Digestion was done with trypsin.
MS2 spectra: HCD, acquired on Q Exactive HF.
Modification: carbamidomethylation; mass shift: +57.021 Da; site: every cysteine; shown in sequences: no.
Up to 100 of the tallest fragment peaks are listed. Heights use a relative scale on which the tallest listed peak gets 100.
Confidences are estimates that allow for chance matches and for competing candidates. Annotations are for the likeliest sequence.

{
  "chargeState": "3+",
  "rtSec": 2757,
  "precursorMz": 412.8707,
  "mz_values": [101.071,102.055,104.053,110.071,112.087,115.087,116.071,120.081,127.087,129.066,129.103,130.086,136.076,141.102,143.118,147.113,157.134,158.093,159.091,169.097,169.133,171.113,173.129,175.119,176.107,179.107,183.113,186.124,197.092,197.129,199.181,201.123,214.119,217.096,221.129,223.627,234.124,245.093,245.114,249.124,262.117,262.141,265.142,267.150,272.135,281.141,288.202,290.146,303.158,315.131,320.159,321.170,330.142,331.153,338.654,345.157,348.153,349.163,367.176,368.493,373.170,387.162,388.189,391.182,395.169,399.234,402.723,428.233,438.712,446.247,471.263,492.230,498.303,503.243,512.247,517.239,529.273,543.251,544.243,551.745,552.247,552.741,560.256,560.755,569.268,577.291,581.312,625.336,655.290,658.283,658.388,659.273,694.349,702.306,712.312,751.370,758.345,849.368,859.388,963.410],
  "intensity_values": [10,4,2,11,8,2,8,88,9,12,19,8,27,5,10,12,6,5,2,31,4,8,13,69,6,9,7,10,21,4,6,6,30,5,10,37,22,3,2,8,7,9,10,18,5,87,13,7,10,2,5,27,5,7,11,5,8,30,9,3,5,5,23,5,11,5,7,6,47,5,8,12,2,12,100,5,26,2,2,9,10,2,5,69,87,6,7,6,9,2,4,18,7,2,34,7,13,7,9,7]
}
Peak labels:
y1 175.12
y2 290.15
y3 446.25
y3 2+ 223.63
y4 2+ 281.14
y5 2+ 338.65
y6 2+ 388.19
y7 2+ 438.71
y8 2+ 512.25
y9 2+ 569.27
b2 214.12
y1-NH3 158.09
y2-H2O 272.14
y3-H2O 428.23
y4-NH3 544.24
y5-NH3 659.27
y5-NH3 2+ 330.14
y6-NH3 758.35
y7-NH3 859.39
y8-H2O 2+ 503.24
y9-NH3 2+ 560.76
b2-NH3 197.09
a2 186.12
int(TV-CO) 173.13
int(TV-H2O) 183.11
int(TV) 201.12
int(FT-CO) 221.13
int(NF-CO) 234.12
int(FT) 249.12
int(NF) 262.12
int(DDR) 387.16
imm(R-NH3) 112.09
imm(F) 120.08
Sequence: VNFTVDDRDR
Estimated confidence: 0.99
Molecular formula: C51H81N17O19; Mass error: +0.7 ppm; Explained intensity: 59%; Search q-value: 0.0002; Observed mass: 1235.590 Da; Order taken from the database: none